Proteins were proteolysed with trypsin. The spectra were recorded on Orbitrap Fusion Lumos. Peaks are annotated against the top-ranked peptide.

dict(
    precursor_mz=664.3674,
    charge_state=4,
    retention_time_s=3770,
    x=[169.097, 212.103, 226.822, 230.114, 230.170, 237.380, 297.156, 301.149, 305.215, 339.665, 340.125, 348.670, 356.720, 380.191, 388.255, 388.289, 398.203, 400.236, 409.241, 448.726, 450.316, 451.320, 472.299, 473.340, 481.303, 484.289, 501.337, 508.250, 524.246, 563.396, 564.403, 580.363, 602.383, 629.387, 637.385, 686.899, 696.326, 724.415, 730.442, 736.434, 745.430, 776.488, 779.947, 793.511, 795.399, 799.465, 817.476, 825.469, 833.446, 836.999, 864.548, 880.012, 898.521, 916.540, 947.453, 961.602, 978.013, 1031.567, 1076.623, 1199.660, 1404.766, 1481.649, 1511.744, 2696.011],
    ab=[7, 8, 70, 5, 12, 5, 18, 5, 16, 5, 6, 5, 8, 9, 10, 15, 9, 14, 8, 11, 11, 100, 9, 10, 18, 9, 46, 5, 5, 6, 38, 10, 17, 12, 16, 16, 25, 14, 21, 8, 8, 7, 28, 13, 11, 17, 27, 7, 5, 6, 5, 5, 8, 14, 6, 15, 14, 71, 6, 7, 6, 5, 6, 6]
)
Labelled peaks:
451.32  y1 +K[+304.2071]
580.36  y2 +E
637.39  y3 +G
724.42  y4 +S
825.47  y5 +T
629.39  y6²⁺ +K[+304.2071]
686.90  y7²⁺ +D
736.43  y8²⁺ +V
779.95  y9²⁺ +S
880.01  y11²⁺ +SL
340.13  b3 +SHD
524.25  b5 +AL
696.33  b7 +TA
348.67  b7²⁺
795.40  b8 +V
398.20  b8²⁺
448.73  b9²⁺ +T
339.67  b7-H2O²⁺
305.22  intact tag
Match: SHDALTAVTSLSVDK[+304.2071]TSGEK[+304.2071] (almost certain, 99%)
PTMs: a TMTpro tag on K15 and a TMTpro tag on K20 | Chemical formula: C101[13C]14H194N26[15N]4O40 | Matched intensity: 33% | Bond coverage: 14 of 19 | Order not fixed by the main ion series: S1-D3, A4-L5, T6-A7, S10-L11